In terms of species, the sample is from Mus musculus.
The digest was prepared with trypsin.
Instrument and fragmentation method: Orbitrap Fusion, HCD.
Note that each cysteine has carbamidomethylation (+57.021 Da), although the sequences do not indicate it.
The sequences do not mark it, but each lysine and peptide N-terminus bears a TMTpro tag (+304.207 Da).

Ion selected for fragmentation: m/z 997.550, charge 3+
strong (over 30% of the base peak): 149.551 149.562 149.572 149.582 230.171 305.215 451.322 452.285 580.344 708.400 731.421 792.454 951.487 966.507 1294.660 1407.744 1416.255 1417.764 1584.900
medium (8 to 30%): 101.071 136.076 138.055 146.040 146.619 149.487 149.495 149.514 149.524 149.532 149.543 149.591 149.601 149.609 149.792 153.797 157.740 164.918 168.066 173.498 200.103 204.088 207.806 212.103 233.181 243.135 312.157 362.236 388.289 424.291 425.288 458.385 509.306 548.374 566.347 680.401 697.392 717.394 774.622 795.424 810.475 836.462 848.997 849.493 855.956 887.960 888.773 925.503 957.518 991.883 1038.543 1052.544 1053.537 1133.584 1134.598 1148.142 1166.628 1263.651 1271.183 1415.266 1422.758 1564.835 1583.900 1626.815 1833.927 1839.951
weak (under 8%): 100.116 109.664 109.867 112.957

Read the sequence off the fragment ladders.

Precursor m/z 997.550, charge 3+, neutral mass 2989.628 Da.

y-ion series, C-terminus onward, starting at 19.018 (water plus a proton):
y1 451.322: +432.304 = K(+304.21)
y2 566.347: +115.025 = D
y3 697.392: +131.045 = M
y4 810.475: +113.083 = L/I
y5 925.503: +115.028 = D
y? 1583.900: +658.397 = an unread stretch
Last y ion to whole peptide (MH+): 1406.74 = an unread stretch

We read the b series from the N-terminus, starting from a proton (1.007):
b1 452.285: +451.278 = F with the terminal +304.21
b2 509.306: +57.021 = G
b3 580.344: +71.038 = A
b4 708.400: +128.056 = Q
b5 836.462: +128.062 = Q
b6 951.487: +115.025 = D
b7 1052.544: +101.057 = T
b9 1294.660: +242.116 = a mass that would fit E + L/I, or N + Q
b10 1407.744: +113.084 = L/I

Together the steps give FGAQQDT(242.116 Da)L(658.397 Da)DLMDK, with each open stretch written as its mass. Leu and Ile weigh the same, so both are written L.

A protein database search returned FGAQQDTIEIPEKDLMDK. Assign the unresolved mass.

IE accounts for the 242.116 gap (calc. 242.127).
PEK(+304.21) accounts for the 658.397 gap (calc. 658.397).
The peptide's calculated mass is 2989.625 Da.

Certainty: 99%
Explained peaks:
y1: 451.322
y2: 566.347
y3: 697.392
y4: 810.475
y5: 925.503
y8: 1583.900
y8^2: 792.454
y9^2: 848.997
b1: 452.285
b2: 509.306
b3: 580.344
b4: 708.400
b5: 836.462
b6: 951.487
b7: 1052.544
b9: 1294.660
b10: 1407.744
a1: 424.291
parent-17^3: 991.883
imm. Q: 101.071
intact tag: 305.215
y9^2 M+1: 849.493